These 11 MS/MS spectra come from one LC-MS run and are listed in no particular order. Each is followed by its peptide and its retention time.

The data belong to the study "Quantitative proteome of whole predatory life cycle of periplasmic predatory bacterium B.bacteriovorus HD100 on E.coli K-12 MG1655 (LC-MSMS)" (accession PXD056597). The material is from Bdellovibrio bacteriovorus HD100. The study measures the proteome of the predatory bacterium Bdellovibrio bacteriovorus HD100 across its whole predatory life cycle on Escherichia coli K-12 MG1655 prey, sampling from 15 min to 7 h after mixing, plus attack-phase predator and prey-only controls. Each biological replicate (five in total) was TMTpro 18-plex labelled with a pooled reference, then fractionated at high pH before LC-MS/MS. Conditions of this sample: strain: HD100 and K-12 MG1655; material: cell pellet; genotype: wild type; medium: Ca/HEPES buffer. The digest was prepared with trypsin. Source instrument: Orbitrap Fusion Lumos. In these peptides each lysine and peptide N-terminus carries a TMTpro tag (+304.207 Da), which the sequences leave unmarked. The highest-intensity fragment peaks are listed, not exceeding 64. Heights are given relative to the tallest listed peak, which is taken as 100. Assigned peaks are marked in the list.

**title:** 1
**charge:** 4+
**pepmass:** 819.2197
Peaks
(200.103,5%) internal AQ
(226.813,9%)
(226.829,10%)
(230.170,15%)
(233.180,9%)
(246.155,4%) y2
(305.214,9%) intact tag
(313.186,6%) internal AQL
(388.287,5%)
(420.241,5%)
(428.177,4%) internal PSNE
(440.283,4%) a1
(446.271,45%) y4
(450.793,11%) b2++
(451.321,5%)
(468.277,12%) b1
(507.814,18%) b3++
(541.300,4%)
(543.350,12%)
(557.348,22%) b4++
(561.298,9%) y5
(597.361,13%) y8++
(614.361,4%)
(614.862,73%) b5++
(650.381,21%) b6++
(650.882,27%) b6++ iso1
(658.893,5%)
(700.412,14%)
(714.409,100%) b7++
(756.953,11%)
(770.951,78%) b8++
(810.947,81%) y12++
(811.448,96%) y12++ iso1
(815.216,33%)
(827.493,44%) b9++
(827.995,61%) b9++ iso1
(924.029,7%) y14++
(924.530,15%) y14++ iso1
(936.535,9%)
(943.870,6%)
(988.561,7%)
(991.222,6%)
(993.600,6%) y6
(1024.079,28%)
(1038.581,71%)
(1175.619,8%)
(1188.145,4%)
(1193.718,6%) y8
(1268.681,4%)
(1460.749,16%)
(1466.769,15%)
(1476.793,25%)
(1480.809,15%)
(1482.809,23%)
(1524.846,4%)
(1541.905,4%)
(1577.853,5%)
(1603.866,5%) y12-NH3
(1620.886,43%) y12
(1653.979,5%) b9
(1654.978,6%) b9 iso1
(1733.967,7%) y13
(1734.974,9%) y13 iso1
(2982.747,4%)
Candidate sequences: {"YKNVDAQLLPSNESLKDTVAR": 0.99}
Elution time: 67.8 minutes

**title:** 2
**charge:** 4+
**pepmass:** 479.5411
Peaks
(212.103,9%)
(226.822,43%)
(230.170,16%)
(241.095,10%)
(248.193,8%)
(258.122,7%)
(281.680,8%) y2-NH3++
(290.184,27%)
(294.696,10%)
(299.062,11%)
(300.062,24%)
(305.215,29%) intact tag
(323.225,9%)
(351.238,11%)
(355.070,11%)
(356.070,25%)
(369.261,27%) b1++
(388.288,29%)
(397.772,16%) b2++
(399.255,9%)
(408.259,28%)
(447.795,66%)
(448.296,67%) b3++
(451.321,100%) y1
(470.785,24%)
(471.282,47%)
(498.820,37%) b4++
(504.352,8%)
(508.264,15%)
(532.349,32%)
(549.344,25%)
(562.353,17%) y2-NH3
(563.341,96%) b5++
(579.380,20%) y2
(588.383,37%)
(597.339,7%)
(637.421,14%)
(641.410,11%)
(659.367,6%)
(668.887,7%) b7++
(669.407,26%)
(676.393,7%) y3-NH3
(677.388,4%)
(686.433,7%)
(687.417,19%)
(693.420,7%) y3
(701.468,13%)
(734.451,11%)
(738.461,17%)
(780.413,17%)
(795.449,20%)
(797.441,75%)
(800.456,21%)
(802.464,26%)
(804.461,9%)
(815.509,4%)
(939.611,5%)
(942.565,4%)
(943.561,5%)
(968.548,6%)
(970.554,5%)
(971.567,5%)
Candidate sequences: {"KGTTEPNQK": 0.99}
Elution time: 35.0 minutes

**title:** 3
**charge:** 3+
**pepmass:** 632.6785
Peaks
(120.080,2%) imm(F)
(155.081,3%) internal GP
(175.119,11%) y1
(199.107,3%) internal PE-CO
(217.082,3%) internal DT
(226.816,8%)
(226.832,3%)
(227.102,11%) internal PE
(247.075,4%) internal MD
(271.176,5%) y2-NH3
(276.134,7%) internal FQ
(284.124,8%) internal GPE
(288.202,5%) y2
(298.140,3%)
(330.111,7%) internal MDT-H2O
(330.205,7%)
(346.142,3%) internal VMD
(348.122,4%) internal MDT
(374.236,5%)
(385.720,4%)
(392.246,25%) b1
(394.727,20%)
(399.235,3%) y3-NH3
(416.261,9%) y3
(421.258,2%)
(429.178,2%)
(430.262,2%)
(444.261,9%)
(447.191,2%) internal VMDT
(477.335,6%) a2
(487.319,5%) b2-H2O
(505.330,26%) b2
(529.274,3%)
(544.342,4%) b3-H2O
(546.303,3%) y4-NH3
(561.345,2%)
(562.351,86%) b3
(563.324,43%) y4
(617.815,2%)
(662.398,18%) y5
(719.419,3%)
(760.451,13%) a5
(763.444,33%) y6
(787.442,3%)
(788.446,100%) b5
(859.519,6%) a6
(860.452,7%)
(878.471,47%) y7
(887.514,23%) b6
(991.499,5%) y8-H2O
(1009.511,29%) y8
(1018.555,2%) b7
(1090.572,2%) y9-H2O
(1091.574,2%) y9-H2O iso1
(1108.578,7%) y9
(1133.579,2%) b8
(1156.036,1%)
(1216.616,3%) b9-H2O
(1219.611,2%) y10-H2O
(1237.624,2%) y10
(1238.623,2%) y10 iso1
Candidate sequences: {"SIGPEVMDTVFQIR": 0.99}
Elution time: 87.7 minutes

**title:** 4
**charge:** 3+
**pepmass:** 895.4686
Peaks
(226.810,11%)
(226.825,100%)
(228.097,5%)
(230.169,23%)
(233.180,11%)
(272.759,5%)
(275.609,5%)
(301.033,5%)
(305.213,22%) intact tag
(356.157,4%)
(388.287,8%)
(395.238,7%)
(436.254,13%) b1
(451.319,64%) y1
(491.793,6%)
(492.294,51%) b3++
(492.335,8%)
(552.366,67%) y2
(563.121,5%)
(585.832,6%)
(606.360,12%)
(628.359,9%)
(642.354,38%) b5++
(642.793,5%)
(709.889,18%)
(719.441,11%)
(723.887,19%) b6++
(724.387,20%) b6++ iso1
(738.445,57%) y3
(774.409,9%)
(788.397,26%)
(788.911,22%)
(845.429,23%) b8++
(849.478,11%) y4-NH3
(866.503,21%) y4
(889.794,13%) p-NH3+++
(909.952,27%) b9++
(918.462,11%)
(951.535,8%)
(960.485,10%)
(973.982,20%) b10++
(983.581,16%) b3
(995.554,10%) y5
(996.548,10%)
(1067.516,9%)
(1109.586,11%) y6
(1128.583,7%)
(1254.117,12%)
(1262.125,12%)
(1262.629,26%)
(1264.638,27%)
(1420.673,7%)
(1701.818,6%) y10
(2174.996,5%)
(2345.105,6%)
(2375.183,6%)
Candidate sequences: {"MKDWNYENEQWTK": 0.99}
Elution time: 68.0 minutes

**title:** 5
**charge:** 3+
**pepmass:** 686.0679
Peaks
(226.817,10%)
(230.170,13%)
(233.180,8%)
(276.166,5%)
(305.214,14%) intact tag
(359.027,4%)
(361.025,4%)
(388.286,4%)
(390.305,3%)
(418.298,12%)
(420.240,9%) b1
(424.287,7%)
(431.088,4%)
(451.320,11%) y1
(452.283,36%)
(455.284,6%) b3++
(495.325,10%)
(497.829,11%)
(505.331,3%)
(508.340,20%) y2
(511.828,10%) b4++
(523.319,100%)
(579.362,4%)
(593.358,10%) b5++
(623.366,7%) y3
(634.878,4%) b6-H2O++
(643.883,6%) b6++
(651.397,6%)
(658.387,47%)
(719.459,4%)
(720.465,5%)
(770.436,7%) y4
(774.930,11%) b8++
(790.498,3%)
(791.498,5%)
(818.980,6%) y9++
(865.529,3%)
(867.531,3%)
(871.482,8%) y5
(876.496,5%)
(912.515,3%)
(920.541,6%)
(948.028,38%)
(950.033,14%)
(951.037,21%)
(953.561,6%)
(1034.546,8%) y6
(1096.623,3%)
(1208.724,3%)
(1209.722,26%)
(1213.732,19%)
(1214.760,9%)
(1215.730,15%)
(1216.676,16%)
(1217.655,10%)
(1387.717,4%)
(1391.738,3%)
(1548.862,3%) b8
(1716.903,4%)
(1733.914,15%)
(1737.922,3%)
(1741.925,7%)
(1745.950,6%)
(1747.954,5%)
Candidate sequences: {"DKGIYTFDGK": 0.99}
Probable second peptide in the scan: LSTLAEK, 2+, precursor 685.43. Ions: b2 505.331, y3 651.397, b4 719.459, b5 790.498, y5 865.529
Elution time: 62.0 minutes

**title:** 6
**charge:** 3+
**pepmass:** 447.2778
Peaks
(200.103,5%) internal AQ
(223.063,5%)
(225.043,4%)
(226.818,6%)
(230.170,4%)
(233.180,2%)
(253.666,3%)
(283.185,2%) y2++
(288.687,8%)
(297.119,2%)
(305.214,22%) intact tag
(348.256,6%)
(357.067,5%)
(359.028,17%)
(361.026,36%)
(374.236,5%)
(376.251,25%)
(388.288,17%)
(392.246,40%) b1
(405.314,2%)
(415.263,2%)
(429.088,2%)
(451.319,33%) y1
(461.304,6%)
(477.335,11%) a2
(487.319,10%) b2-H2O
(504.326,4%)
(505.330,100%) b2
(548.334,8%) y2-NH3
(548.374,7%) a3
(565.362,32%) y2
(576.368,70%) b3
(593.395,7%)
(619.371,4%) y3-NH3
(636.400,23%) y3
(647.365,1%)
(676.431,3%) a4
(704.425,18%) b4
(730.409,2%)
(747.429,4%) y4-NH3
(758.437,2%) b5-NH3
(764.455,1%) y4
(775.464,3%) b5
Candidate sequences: {"SLAQANK": 0.99}
Elution time: 42.3 minutes

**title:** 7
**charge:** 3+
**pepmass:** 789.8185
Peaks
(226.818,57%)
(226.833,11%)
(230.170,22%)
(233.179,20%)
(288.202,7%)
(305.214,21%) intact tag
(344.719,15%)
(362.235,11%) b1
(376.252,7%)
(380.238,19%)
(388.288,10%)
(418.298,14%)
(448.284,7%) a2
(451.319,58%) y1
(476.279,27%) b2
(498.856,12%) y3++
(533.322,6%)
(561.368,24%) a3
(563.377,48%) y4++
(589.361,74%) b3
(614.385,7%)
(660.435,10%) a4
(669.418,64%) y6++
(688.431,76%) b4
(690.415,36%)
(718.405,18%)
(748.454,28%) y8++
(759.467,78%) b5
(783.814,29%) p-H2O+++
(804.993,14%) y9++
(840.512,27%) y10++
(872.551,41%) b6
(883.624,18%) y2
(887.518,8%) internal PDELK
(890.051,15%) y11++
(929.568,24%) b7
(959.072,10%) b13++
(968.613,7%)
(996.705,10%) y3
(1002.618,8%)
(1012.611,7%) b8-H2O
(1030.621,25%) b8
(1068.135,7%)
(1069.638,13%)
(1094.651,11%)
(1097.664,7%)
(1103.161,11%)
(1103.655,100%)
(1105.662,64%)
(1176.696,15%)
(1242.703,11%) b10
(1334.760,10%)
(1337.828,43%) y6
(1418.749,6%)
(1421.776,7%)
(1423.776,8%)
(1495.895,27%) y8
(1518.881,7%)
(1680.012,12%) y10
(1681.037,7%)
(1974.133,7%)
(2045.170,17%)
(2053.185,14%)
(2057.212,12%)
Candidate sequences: {"GNIVALGTPDELKK": 0.99}
Elution time: 69.6 minutes

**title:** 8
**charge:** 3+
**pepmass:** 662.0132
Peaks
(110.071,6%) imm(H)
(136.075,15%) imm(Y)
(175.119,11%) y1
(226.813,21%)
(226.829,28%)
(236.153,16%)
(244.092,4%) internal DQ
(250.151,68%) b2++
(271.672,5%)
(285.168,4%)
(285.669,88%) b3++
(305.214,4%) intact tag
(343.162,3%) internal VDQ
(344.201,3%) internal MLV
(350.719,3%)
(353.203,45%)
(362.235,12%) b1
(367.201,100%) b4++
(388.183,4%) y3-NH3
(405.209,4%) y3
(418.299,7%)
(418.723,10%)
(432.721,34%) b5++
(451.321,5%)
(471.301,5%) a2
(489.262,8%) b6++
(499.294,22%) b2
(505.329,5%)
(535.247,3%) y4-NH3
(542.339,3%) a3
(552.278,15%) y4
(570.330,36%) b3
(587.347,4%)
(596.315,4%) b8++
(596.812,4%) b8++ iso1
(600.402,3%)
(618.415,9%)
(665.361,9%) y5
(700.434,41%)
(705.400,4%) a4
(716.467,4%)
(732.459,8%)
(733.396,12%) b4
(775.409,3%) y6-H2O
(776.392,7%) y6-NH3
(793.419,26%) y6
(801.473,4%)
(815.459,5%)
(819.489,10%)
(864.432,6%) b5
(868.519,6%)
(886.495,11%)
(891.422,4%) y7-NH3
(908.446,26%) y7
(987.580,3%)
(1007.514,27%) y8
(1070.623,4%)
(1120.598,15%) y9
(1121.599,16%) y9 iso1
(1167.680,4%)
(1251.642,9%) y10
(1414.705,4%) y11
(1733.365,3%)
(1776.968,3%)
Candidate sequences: {"GHAYMLVDQIFTER": 0.99}
Probable second peptide in the scan: ISINSPALADPTLITR, 3+, precursor 662.72. Ions: b2 505.329, b3 618.415, y6 700.434, b4 732.459, y7 815.459, b5 819.489, y8 886.495, b7 987.580, y10 1070.623
Elution time: 80.4 minutes

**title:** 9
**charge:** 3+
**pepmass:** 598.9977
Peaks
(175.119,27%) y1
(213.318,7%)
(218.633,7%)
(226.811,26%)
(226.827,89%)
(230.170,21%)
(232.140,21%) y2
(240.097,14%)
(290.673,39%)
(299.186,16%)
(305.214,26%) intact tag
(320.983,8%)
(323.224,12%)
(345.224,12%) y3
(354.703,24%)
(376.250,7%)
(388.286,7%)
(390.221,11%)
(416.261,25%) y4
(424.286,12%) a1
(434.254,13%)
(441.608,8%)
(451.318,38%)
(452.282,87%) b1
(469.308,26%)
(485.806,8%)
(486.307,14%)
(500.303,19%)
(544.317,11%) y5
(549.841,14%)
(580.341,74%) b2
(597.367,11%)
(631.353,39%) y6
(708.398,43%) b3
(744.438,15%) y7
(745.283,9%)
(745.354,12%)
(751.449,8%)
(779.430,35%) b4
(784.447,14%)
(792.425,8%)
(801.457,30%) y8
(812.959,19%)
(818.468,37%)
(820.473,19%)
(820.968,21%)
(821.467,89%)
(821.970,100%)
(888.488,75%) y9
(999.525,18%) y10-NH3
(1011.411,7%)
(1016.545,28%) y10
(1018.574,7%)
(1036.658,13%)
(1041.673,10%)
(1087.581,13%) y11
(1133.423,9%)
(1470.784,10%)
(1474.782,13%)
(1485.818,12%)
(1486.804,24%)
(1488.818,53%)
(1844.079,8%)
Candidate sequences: {"FQQAQSGLSQALGR": 0.99}
Elution time: 65.0 minutes

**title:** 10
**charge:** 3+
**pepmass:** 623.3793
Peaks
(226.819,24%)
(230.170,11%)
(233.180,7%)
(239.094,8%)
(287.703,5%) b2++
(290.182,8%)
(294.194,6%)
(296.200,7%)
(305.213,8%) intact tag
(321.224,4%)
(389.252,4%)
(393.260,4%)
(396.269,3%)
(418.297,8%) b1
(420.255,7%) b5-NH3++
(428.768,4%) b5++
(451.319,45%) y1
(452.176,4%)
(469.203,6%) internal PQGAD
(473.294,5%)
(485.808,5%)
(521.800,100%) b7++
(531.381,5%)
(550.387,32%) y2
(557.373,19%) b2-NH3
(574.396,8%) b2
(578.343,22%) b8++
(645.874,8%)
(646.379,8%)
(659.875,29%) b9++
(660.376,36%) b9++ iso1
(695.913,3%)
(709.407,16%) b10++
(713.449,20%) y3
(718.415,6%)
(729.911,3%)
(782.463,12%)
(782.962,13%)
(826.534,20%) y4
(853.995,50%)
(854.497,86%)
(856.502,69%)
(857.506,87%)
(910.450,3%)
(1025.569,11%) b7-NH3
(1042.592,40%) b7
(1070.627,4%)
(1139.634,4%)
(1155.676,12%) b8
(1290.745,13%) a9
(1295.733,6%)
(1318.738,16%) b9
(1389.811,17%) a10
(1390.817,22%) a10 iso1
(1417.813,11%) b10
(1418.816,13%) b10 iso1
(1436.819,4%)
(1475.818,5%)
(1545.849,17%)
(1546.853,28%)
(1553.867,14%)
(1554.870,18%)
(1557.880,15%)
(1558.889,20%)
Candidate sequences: {"LRPQGADIYVK": 0.99}
Elution time: 57.9 minutes

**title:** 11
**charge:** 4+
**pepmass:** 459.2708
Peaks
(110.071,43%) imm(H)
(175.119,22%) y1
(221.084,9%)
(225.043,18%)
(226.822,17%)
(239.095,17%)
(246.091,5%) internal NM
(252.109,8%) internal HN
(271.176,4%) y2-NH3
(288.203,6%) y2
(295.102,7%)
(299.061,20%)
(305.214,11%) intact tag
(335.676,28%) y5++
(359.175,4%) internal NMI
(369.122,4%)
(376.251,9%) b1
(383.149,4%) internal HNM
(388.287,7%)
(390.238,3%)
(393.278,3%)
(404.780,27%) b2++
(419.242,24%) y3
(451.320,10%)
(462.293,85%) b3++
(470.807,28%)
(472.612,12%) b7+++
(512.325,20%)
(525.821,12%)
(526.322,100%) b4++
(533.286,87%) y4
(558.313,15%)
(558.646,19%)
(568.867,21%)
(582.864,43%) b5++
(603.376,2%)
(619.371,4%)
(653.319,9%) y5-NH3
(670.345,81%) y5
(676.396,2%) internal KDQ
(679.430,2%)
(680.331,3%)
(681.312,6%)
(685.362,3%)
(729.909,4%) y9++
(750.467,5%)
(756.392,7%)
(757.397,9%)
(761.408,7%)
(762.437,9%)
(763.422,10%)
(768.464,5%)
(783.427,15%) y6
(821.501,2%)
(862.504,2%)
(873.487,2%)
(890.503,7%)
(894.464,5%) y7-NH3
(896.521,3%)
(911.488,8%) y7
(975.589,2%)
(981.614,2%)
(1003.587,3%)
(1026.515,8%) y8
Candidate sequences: {"AKDQIHNMIR": 0.99}
Elution time: 47.5 minutes